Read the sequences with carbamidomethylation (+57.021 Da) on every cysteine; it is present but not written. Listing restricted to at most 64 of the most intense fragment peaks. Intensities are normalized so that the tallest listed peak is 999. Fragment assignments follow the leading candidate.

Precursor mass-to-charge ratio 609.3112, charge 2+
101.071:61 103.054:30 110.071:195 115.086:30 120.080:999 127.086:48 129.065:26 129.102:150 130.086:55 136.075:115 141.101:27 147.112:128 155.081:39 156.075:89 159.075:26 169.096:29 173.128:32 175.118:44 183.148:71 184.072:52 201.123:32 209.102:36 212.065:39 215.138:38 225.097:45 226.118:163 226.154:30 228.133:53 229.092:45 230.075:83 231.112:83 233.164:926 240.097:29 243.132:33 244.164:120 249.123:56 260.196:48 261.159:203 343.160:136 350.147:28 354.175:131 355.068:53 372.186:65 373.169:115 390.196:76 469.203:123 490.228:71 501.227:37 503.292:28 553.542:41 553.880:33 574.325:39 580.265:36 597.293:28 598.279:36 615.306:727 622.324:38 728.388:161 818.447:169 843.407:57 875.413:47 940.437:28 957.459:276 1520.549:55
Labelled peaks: 147.112 is y1 +K, 390.196 is y3 +QD, 615.306 is y5 +PQ, 728.388 is y6 +L, 957.459 is y8 +ND, 261.159 is b2 +FI, 490.228 is b4 +ND, 129.102 is y1-H2O, 130.086 is y1-NH3, 372.186 is y3-H2O, 373.169 is y3-NH3, 501.227 is y4-NH3, 597.293 is y5-H2O, 598.279 is y5-NH3, 940.437 is y8-NH3, 233.164 is a2, 226.118 is internal-PQ, 228.133 is internal-IN, 230.075 is internal-ND, 343.160 is internal-IND, 354.175 is internal-PQQ, 469.203 is internal-PQQD, 101.071 is imm. Q, 120.080 is imm. F
Likeliest peptide: FINDLPQQDK
Conf.: secure
Mods: none
Calculated monoisotopic mass: 1216.6088 Da
Precursor mass error: -0.8 ppm
Intensity explained: 70%
Cleavages seen: 5 of 9
Precursor neutral mass: 1216.608 Da

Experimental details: Proteins were digested with trypsin. Spectra from Q Exactive. The peak lists were processed by MaxQuant, which moves fragments of known charge to their 1+ m/z.